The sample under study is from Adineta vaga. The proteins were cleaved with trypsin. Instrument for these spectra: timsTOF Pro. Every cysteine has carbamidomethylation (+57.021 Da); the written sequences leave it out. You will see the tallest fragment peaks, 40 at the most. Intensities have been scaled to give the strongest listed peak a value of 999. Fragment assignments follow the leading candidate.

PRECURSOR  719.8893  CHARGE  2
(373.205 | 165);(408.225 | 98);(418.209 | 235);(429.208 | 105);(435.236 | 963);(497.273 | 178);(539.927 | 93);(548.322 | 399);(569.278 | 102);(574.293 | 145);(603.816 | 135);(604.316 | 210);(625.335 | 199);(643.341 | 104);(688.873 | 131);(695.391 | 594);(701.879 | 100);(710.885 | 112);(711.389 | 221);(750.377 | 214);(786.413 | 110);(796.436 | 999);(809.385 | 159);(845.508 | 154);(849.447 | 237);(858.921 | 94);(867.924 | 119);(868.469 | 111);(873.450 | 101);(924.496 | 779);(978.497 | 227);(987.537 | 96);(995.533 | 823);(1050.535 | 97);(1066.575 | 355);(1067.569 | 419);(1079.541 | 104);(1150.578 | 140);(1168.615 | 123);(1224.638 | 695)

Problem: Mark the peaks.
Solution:
y3 +PYR: 435.236
y4 +L: 548.322
y5 +F: 695.391
y6 +T: 796.436
y7 +Q: 924.496
y8 +A: 995.533
y9 +A: 1066.575
y11 +GT: 1224.638
b4: 373.205
b7 +AAQ: 643.341
y3-NH3: 418.209
y8-NH3: 978.497
y10-NH3: 1150.578
y11-H2O++: 603.816
y11-NH3++: 604.316
b6-H2O: 497.273
b7-H2O: 625.335
b9-H2O: 873.450
prec-H2O++: 710.885
y9 isotope: 1067.569

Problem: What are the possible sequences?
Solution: TLGTAAQTFLPYR
Certainty: near certain, 99%

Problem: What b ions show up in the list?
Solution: b4 and b7.

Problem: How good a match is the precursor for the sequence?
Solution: Using the theoretical m/z of 719.8881, one obtains an error of +1.7 ppm.

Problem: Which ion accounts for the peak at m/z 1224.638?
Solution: What appears at m/z 1224.638 is y11, namely the last 11 residues (GTAAQTFLPYR), charge 1+.